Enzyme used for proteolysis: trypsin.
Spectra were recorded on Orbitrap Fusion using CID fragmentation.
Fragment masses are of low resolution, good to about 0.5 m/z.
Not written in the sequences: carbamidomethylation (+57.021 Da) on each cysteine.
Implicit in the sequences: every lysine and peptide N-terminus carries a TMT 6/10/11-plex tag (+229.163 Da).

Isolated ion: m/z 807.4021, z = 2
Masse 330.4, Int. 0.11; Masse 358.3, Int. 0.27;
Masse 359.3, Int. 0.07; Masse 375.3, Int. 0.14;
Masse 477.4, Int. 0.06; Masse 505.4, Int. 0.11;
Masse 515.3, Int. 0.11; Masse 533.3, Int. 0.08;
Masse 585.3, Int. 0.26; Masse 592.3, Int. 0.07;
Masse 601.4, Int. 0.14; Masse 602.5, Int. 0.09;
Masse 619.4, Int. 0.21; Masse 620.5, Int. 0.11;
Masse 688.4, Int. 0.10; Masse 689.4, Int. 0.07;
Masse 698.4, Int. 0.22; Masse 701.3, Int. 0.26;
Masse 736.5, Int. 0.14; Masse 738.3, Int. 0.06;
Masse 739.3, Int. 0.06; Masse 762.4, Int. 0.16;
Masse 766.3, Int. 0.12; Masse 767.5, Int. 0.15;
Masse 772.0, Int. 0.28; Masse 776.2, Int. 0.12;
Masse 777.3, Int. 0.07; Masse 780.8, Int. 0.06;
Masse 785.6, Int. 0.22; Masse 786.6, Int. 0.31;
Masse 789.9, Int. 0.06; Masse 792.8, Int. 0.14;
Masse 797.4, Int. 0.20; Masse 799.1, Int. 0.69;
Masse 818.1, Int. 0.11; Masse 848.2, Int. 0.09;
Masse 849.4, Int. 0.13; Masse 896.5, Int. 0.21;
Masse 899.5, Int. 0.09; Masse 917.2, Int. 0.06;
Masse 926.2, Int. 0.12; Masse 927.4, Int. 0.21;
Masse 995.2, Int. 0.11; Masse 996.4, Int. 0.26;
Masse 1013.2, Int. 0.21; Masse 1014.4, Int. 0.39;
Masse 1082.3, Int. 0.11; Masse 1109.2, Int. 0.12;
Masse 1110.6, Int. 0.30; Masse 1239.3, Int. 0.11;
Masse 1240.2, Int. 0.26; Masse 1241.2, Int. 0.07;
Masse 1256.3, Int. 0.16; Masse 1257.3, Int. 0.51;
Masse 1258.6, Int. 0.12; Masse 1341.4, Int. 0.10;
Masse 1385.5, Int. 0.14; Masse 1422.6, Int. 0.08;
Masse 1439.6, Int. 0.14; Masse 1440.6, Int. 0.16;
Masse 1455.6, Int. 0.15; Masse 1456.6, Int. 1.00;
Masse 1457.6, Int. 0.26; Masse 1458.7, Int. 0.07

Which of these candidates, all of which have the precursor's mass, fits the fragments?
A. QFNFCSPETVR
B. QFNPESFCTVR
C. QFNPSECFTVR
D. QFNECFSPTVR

(A)

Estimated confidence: confident
Fragment assignments: [(375.3, "y3 +TVR"), (688.4, "y6 +SPE"), (848.2, "y7 +C"), (358.3, "b1 +Q"), (505.4, "b2 +F"), (619.4, "b3 +N"), (766.3, "b4 +F"), (1110.6, "b7 +CSP"), (1439.6, "b10 +ETV"), (996.4, "b6-NH3"), (1422.6, "b10-NH3"), (330.4, "a1"), (477.4, "a2"), (738.3, "a4"), (601.4, "y5 or b3-H2O"), (359.3, "b1+i"), (620.5, "b3+i")]